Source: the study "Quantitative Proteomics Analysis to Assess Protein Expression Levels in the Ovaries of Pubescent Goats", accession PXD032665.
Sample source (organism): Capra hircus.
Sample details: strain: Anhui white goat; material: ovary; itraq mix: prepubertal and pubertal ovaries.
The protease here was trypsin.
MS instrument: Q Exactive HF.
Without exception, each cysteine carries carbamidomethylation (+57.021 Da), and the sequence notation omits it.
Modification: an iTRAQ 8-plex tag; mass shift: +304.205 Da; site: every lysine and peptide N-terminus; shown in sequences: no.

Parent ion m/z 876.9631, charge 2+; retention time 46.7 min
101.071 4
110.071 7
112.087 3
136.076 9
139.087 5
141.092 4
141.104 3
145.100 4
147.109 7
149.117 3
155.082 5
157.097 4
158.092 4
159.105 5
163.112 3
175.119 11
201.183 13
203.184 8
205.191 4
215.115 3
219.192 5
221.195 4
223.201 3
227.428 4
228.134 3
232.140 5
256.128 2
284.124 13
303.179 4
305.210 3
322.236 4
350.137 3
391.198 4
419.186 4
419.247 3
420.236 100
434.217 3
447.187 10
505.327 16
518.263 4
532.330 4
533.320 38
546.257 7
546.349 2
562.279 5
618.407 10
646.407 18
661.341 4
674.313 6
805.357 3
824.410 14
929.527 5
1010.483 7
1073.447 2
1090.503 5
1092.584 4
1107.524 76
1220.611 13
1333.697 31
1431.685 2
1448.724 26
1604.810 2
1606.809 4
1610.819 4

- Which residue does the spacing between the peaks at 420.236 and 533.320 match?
  The spacing comes out at 113.084. That corresponds to leucine or isoleucine (L/I), residue mass 113.084.

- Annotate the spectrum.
  b1: 420.236
y10: 1107.524
b2: 533.320
y12: 1333.697
b3: 646.407
a2: 505.327
y7: 824.410
int PGE: 284.124
y11: 1220.611
y1: 175.119
int PGEY: 447.187
a3: 618.407
imm(Y): 136.076
y9: 1010.483
int PGEYV: 546.257
int PGEYVQ: 674.313
y10-NH3: 1090.503
y2: 232.140
y5: 562.279
int PG: 155.082
b6: 929.527
y6: 661.341
imm(Q): 101.071
y1-NH3: 158.092
y3: 303.179
int YVQ: 391.198
b7: 1092.584
y2-NH3: 215.115
imm(R-NH3): 112.087
y4: 434.217
int VQ: 228.134
int GEY: 350.137

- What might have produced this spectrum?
  DLLPGEYVQMAGR - secure